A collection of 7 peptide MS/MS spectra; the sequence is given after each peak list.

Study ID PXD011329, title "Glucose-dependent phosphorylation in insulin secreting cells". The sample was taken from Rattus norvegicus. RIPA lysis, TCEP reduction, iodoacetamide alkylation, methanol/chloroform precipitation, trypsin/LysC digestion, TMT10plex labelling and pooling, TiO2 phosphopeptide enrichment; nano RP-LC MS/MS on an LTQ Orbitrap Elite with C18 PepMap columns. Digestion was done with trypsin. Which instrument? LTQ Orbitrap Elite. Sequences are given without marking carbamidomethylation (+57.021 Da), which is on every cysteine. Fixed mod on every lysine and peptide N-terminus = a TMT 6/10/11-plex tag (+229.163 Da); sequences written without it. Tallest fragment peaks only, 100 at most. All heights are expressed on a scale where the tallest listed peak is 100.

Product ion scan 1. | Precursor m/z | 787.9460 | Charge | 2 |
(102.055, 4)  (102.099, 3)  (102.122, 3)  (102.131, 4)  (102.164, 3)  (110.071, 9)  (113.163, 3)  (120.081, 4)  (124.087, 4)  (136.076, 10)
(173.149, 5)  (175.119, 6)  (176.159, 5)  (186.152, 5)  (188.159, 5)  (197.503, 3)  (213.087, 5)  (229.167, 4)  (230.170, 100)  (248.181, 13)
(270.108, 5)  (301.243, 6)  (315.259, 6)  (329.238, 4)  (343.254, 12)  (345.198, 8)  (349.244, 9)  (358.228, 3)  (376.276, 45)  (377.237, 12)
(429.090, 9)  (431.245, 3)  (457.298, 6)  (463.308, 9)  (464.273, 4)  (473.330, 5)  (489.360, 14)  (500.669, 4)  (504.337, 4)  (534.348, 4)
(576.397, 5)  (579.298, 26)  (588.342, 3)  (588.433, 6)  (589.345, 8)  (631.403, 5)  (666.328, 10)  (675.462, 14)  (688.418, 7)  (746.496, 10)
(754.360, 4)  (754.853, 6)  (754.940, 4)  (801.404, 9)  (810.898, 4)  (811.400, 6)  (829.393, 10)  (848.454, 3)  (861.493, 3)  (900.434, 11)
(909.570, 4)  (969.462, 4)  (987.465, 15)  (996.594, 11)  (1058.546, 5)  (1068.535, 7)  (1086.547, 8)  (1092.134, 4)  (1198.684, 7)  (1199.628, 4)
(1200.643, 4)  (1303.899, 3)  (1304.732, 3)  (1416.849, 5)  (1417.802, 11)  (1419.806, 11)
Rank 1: FSDSYASVIK [99%]
Peaks accounted for:
- 120.081: Imm-F
- 136.076: Imm-Y
- 230.170: intact tag
- 349.244: a1
- 376.276: y1
- 377.237: b1
- 464.273: b2
- 489.360: y2
- 579.298: b3
- 588.433: y3
- 666.328: b4
- 675.462: y4
- 746.496: y5
- 801.404: a5
- 829.393: b5
- 900.434: b6
- 909.570: y6
- 969.462: b7-H2O
- 987.465: b7
- 996.594: y7
- 1068.535: b8-H2O
- 1086.547: b8
- 1199.628: b9

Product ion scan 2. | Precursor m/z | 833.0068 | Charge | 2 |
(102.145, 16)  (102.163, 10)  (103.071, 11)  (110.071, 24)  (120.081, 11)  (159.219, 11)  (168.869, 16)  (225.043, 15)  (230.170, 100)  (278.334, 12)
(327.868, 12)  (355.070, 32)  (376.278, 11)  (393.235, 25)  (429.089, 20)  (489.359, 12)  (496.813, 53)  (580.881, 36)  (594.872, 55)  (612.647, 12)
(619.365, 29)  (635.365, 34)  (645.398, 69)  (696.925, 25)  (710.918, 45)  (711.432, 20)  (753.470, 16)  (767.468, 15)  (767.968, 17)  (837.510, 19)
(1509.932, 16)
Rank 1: YIETMPLVIK [90%]
Peaks accounted for:
- 230.170: intact tag
- 376.278: y1
- 393.235: b1
- 489.359: y2
- 635.365: b3

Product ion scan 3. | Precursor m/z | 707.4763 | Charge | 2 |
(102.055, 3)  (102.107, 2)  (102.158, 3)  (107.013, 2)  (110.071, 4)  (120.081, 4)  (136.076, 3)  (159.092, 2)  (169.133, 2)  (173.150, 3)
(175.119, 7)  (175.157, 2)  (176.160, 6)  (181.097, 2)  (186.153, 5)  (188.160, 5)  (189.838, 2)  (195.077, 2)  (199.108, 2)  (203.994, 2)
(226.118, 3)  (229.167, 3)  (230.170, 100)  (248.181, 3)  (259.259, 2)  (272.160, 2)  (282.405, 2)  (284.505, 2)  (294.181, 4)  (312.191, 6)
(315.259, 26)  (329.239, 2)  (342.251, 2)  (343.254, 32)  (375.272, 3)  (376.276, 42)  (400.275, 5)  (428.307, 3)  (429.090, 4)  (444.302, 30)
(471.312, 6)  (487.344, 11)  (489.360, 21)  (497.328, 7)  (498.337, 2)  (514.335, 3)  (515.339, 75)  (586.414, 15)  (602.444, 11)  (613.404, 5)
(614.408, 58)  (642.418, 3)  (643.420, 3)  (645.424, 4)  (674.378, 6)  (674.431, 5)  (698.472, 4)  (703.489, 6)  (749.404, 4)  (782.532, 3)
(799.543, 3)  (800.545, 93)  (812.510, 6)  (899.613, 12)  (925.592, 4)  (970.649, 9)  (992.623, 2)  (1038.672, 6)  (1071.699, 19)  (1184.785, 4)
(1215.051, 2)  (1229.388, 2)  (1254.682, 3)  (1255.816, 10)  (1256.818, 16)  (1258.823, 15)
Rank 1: ITAVPTLLK [99%]
Peaks accounted for:
- 181.097: internal PT-H2O
- 199.108: internal PT
- 230.170: intact tag
- 272.160: internal TAV
- 294.181: internal PTL-H2O
- 312.191: internal PTL
- 315.259: a1
- 343.254: b1
- 376.276: y1
- 444.302: b2
- 487.344: a3
- 489.360: y2
- 497.328: b3-H2O
- 515.339: b3
- 586.414: a4
- 602.444: y3
- 614.408: b4
- 698.472: precursor-H2O^2+
- 703.489: y4
- 782.532: y5-H2O
- 800.545: y5
- 812.510: b6
- 899.613: y6
- 925.592: b7
- 970.649: y7
- 1038.672: b8
- 1071.699: y8

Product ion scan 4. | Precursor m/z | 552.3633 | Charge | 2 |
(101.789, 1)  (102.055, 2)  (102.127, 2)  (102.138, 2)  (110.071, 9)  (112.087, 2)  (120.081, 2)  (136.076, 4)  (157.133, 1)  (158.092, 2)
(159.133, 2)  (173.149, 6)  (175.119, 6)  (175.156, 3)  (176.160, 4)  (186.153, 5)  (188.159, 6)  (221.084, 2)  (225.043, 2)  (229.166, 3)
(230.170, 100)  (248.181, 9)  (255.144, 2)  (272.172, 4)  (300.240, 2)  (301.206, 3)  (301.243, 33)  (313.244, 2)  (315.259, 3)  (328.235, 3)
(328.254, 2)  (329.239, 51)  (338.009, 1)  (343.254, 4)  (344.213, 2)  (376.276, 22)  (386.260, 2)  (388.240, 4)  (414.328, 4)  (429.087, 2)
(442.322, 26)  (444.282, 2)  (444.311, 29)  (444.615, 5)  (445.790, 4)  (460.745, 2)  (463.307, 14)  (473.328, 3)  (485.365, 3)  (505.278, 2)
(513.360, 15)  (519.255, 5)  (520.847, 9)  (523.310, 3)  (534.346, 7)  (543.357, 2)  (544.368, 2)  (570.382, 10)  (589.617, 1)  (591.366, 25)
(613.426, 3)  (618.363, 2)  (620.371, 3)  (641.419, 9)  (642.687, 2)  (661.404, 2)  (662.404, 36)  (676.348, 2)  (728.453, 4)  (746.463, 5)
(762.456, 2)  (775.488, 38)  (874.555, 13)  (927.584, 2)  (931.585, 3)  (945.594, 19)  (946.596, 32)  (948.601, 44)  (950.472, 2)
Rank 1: VIAGASK [99%]
Peaks accounted for:
- 230.170: intact tag
- 301.243: a1
- 329.239: b1
- 376.276: y1
- 414.328: a2
- 442.322: b2
- 463.307: y2
- 485.365: a3
- 513.360: b3
- 534.346: y3
- 543.357: precursor-H2O^2+
- 570.382: b4
- 591.366: y4
- 613.426: a5
- 641.419: b5
- 662.404: y5
- 728.453: b6
- 775.488: y6

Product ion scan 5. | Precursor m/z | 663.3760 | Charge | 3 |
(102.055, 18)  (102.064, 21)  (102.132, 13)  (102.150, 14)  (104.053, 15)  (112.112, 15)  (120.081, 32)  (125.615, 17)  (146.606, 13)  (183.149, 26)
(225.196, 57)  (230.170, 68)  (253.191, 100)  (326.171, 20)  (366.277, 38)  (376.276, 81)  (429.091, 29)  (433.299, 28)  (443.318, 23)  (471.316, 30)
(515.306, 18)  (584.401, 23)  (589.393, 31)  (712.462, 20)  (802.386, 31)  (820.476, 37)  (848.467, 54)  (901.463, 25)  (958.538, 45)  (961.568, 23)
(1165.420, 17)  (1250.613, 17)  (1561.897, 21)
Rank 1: GALLQMDPIDLTDK [90%]
Peaks accounted for:
- 104.053: Imm-M
- 230.170: intact tag
- 326.171: internal DPI
- 376.276: y1
- 443.318: a3
- 471.316: b3
- 584.401: b4
- 712.462: b5
- 820.476: y5
- 958.538: b7

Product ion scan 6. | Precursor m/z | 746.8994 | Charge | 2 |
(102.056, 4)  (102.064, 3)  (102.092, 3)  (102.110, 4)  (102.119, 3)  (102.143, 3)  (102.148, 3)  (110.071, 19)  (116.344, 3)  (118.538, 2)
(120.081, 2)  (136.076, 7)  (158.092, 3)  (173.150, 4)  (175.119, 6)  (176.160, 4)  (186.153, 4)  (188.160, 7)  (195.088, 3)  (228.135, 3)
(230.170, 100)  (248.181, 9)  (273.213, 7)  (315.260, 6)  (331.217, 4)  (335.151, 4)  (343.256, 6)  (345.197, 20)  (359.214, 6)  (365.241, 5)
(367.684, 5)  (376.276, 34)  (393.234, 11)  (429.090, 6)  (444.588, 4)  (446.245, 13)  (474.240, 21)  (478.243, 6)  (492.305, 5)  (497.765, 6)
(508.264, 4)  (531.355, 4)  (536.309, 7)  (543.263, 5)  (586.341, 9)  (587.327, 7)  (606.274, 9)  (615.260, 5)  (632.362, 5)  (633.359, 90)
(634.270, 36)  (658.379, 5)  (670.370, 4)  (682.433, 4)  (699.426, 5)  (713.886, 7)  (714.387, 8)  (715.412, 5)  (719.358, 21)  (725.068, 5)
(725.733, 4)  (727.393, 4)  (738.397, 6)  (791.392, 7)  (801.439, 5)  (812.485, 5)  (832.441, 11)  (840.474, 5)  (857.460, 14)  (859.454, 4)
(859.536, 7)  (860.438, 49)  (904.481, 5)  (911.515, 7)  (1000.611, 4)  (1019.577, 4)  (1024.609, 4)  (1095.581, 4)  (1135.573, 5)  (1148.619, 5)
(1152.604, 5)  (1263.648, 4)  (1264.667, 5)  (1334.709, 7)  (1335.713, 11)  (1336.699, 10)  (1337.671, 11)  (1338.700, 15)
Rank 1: DECLLPCK [99%]
Peaks accounted for:
- 102.056: Imm-E
- 230.170: intact tag
- 345.197: b1
- 376.276: y1
- 446.245: a2
- 474.240: b2
- 536.309: y2
- 606.274: a3
- 633.359: y3
- 634.270: b3
- 832.441: a5
- 860.438: b5

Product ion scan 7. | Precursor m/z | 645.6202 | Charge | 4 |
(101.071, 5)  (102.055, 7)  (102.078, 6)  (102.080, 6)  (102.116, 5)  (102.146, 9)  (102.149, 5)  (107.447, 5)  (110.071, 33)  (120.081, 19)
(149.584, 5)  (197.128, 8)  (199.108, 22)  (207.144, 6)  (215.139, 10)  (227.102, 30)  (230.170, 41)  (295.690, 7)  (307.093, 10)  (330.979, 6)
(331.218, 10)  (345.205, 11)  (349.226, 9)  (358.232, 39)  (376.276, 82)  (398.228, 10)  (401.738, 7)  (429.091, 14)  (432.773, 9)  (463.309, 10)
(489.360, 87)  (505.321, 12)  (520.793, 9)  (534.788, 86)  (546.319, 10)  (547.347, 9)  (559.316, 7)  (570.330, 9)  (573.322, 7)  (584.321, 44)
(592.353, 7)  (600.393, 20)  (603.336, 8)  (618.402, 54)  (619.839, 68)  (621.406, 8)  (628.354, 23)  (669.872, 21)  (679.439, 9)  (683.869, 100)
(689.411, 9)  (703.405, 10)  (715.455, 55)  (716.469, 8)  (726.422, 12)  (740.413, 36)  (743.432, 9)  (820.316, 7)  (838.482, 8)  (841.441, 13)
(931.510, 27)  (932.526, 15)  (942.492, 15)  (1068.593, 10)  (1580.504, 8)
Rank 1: TPFQVEHVAQLLTGNPELK [99%]
Peaks accounted for:
- 101.071: Imm-Q
- 102.055: Imm-E
- 110.071: Imm-H
- 120.081: Imm-F
- 197.128: internal LT-H2O
- 199.108: internal PE-CO
- 215.139: internal LT
- 227.102: internal PE
- 230.170: intact tag
- 331.218: b1
- 349.226: y4-H2O^2+
- 358.232: y4^2+
- 376.276: y1
- 489.360: y2
- 534.788: b7^2+
- 547.347: a3
- 584.321: b8^2+
- 600.393: y3-H2O
- 618.402: y3
- 619.839: b9^2+
- 683.869: b10^2+
- 715.455: y4
- 740.413: b11^2+
- 931.510: b6